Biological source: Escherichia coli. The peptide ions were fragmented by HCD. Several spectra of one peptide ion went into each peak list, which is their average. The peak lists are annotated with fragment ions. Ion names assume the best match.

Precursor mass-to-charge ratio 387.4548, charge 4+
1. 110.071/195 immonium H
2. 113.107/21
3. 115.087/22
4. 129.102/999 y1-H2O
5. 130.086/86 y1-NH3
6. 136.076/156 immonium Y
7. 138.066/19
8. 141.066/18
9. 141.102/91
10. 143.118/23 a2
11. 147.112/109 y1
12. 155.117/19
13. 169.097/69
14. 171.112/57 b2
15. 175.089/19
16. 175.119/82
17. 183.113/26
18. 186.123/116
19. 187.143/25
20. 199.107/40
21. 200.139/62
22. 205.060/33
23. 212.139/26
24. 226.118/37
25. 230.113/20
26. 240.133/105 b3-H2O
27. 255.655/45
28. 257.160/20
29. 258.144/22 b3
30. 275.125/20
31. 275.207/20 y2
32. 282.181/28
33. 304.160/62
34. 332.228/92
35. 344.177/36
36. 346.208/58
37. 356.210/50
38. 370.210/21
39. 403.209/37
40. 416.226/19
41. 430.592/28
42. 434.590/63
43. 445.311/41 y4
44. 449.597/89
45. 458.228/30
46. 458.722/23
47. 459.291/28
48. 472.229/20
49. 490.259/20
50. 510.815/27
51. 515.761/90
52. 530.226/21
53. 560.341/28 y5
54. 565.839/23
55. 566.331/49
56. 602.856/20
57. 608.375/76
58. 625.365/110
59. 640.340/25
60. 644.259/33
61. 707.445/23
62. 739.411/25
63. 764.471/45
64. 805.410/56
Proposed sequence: IGSGYDRTHDGLKK, probability 0.90
Chemical formula: C66H107N21O22
Backbone bonds with an ion: 6 of 13